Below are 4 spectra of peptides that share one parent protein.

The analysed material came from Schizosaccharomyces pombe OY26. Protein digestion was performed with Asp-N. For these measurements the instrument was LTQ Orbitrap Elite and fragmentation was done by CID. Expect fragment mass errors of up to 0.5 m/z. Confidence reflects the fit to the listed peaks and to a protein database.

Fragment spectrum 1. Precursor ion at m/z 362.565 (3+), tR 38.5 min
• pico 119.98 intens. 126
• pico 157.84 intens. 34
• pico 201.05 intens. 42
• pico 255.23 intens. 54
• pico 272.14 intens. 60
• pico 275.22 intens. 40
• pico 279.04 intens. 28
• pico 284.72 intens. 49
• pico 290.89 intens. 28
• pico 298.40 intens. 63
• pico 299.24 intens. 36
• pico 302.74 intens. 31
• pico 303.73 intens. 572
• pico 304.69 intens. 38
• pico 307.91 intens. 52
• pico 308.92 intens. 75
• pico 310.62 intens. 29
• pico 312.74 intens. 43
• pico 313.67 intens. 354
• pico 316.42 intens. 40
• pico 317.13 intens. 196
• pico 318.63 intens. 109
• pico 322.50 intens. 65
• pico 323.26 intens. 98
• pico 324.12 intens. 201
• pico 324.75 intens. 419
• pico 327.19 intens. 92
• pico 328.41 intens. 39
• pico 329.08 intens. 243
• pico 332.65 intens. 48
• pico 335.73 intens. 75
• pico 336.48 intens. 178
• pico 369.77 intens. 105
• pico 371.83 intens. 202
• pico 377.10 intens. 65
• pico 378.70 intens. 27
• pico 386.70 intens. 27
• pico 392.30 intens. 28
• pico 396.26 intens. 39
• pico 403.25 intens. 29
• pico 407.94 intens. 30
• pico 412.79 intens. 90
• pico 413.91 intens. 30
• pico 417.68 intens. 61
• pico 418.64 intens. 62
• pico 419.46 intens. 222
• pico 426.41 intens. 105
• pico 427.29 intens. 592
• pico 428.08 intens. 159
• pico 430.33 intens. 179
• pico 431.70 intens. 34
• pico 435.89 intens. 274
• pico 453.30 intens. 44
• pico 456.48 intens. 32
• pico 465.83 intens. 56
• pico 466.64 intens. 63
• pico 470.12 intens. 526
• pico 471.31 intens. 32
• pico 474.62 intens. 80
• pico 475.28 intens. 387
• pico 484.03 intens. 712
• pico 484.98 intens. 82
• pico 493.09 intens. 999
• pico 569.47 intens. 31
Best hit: DRVVVRKLT - very high
Identified fragments:
119.98	y1
272.14	b2
323.26	b8 3+
427.29	b7 2+
470.12	b4
471.31	b4 isotope
484.03	b8 2+
569.47	b5

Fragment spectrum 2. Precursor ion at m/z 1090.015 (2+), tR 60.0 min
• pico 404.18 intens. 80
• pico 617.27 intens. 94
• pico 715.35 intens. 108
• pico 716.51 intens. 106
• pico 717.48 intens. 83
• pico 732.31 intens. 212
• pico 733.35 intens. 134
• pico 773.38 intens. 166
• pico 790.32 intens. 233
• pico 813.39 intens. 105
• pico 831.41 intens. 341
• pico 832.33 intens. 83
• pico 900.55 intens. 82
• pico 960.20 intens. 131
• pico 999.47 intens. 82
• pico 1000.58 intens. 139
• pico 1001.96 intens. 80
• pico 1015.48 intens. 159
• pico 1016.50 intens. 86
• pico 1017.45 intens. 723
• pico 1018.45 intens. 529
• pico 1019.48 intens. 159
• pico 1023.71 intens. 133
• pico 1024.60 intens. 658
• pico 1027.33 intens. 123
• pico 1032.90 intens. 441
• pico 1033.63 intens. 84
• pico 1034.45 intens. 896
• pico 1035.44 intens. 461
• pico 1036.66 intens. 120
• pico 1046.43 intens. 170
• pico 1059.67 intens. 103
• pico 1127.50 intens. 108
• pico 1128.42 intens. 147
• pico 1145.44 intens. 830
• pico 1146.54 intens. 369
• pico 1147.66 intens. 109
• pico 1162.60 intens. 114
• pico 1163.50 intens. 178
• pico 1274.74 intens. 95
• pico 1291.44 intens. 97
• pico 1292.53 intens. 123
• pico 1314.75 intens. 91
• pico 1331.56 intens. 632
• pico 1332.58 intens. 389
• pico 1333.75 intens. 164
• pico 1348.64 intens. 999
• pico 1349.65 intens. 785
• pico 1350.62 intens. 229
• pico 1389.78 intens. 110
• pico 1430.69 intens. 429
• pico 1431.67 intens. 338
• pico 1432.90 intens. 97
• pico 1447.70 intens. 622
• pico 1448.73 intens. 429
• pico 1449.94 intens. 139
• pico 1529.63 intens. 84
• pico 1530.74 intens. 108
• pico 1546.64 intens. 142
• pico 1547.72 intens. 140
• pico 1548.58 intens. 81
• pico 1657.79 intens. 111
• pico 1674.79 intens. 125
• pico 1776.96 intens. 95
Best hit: DKC[+57.0215]TGAVVGEQPFGGARASGTN - very high
Identified fragments:
404.18	b3
732.31	b7
733.35	y8
773.38	y9-NH3
790.32	y9
813.39	b8-H2O
831.41	b8
832.33	b8 isotope
999.47	b10-H2O
1017.45	b10
1018.45	b10 isotope
1032.90	y21 2+
1034.45	y11
1035.44	y11 isotope
1127.50	b11-H2O
1128.42	b11-NH3
1145.44	b11
1146.54	b11 isotope
1162.60	y12
1291.44	y13
1331.56	y14-NH3
1332.58	y14-NH3 isotope
1348.64	y14
1349.65	y14 isotope
1389.78	b13
1430.69	y15-NH3
1431.67	y15-NH3 isotope
1447.70	y15
1448.73	y15 isotope
1546.64	y16 or a16
1657.79	y18-NH3
1674.79	y18

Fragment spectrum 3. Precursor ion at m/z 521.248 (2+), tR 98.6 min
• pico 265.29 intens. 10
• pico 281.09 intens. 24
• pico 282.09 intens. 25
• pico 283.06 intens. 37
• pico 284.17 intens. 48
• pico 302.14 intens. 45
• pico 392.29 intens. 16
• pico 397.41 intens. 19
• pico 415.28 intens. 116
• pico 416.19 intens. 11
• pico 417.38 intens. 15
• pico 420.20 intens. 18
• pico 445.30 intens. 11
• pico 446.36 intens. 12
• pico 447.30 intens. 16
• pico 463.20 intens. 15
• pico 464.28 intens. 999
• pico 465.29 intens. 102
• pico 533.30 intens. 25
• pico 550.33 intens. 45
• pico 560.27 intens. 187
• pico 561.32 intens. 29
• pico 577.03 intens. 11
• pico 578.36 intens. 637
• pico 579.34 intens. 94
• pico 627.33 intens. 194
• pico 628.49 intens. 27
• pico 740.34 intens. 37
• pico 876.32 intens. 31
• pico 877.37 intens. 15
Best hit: DSVLYPSNF - very high
Identified fragments:
284.17	b3-H2O
302.14	b3
415.28	b4
416.19	b4 isotope
464.28	y4
465.29	y4 isotope
550.33	a5
560.27	b5-H2O
578.36	b5
579.34	b5 isotope
627.33	y5
628.49	y5 isotope
740.34	y6
876.32	b8
877.37	b8 isotope

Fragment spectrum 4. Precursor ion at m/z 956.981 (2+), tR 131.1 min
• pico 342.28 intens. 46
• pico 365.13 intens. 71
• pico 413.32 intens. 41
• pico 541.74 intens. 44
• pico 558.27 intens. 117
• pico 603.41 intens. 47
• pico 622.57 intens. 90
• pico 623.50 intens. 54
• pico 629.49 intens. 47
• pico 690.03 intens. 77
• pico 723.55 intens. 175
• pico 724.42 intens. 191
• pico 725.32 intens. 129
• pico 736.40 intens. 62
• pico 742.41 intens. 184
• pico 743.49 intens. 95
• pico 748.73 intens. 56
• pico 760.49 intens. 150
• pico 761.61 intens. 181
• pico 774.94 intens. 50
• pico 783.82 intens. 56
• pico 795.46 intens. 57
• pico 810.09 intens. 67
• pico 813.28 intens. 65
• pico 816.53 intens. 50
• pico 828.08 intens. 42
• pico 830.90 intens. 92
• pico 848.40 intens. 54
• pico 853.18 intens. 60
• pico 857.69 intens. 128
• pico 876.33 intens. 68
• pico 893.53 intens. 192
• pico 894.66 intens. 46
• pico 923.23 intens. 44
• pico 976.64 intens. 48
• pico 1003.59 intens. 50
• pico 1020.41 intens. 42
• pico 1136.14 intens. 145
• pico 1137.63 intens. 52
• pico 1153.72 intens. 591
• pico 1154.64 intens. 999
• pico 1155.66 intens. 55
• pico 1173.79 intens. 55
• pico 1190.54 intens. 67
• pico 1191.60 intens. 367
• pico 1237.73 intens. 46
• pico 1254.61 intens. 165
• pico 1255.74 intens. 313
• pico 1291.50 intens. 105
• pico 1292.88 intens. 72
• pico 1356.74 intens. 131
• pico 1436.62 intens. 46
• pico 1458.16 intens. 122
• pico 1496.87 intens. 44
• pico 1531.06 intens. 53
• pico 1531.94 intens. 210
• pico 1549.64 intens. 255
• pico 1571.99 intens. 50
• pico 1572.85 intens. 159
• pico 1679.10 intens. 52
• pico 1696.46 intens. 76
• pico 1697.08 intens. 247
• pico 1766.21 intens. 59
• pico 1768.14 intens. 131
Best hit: DLIDTTTPYGLTGSIFAQ - very high
Identified fragments:
342.28	b3
365.13	y3
558.27	b5
622.57	y6
723.55	y7
742.41	b7-H2O
743.49	b7-H2O isotope
760.49	b7
857.69	b8
893.53	y9
894.66	y9 isotope
1020.41	b9
1153.72	y11
1190.54	b11
1237.73	y12-NH3
1254.61	y12
1291.50	b12
1571.99	y15

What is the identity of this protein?
Probable delta-1-pyrroline-5-carboxylate dehydrogenase (SPBC24C6.04, O74766).

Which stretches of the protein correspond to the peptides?
DLIDTTTPYGLTGSIFAQ (453-470), DRVVVRKLT (471-479), DKCTGAVVGEQPFGGARASGTN (493-514), DSVLYPSNF (540-548).

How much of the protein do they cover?
Sequence coverage is 11% (58 of 548 residues).